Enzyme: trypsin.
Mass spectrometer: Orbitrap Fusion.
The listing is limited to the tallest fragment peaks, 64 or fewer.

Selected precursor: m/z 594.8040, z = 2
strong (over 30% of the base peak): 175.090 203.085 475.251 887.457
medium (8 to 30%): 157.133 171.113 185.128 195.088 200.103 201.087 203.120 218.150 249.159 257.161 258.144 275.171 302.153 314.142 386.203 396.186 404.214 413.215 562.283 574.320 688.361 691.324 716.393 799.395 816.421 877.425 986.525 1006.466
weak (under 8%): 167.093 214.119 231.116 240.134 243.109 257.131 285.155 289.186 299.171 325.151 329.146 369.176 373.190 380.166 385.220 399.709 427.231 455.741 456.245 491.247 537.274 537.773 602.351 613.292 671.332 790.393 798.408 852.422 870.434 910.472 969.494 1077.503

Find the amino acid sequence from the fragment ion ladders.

Taking the precursor at m/z 594.8040 with its charge of 2+, we get a neutral mass of 1187.593 Da.

y ions in order from the C-terminus, measured from water plus a proton (19.018):
y2 275.171: +256.153 = tentatively K + Q, order unknown
y3 404.214: +129.043 = E
y4 475.251: +71.037 = A
y5 574.320: +99.069 = V
y6 688.361: +114.041 = N
y7 816.421: +128.060 = Q
y8 887.457: +71.036 = A
y9 986.525: +99.068 = V
The last y ion falls 202.08 short of MH+, which corresponds to tentatively A + M, or D + S, or T + T, order unknown

b-ion series, N-terminus onward, starting at 1.007 (a proton):
b2 203.085: +202.078 = tentatively A + M, or D + S, or T + T, order unknown
b3 302.153: +99.068 = V
b4 373.190: +71.037 = A

That gives [gap 202.078]VAQNVAE[gap 256.153]; these steps do not settle the rest.

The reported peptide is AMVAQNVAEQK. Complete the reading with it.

Gap 202.078 -> AM (202.078)
Gap 256.153 -> QK (256.154)
Its calculated mass is 1187.597 Da, and the precursor gives 1187.593.

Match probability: 0.99
Labelled peaks:
int VA: 171.113
a2: 175.090
int AQ: 200.103
int AE: 201.087
b2: 203.085
int MV-CO: 203.120
int NV: 214.119
int MV: 231.116
int QN: 243.109
y2-H2O: 257.161
y2-NH3: 258.144
y2: 275.171
int NVA: 285.155
int VAQ: 299.171
b3: 302.153
int AEQ: 329.146
b4: 373.190
y3-H2O: 386.203
y7-H2O²⁺: 399.709
y3: 404.214
int VAQN: 413.215
y4: 475.251
y5: 574.320
y6-NH3: 671.332
y6: 688.361
y7-H2O: 798.408
y7-NH3: 799.395
y7: 816.421
y8-NH3: 870.434
y8: 887.457
y9-NH3: 969.494
y9: 986.525
Likely interfering peptide: LAESVEASADAK (2+), giving b2 185.128, y2 218.150, y5 491.247, y6 562.283, y7 691.324, y8 790.393, y9 877.425, y10 1006.466, y11 1077.503